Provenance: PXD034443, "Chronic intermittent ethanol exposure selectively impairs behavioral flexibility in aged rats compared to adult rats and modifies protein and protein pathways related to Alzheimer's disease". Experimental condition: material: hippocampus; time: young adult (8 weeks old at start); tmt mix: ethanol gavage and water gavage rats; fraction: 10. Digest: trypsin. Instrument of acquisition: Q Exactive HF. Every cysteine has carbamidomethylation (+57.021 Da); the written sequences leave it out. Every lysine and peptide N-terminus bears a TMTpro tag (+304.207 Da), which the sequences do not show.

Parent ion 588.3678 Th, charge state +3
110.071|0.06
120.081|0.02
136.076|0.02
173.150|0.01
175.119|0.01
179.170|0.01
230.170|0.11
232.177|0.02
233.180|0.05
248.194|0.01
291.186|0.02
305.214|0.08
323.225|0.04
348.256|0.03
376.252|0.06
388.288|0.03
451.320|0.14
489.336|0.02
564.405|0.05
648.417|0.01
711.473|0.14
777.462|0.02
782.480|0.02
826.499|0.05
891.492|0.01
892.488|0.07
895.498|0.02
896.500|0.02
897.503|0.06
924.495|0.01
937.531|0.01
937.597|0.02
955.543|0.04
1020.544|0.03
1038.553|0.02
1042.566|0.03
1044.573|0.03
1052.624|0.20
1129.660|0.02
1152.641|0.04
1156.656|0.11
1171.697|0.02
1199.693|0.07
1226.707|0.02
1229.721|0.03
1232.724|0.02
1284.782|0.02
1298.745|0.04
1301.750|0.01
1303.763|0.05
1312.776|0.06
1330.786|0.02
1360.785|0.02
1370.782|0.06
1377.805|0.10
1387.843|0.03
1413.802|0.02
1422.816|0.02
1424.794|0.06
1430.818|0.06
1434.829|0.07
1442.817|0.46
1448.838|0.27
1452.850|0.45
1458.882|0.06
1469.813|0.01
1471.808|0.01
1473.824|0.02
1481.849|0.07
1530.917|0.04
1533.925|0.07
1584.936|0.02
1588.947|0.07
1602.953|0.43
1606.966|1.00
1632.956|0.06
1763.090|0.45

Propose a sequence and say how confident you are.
{"AKEDFLK": "confident"}

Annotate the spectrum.
precursor+ 1763.090, b4+ 1052.624, y1+ 451.320, y3+ 711.473, tag ion 305.214, b5+ 1199.693, b6+ 1312.776, b1+ 376.252, y2+ 564.405, y4+ 826.499, y5+ 955.543, y6+ 1387.843, a1+ 348.256, b3+ 937.597, a5+ 1171.697, immonium F 120.081, a6+ 1284.782, y5-H2O+ 937.531

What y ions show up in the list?
y1, y2, y3, y4, y5 and y6.

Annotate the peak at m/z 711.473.
The peak at m/z 711.473 comes from y3+, that is, the last 3 residues (FLK), charge 1+.

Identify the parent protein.
cAMP-dependent protein kinase catalytic subunit alpha (Prkaca, P27791), residues 23 to 29.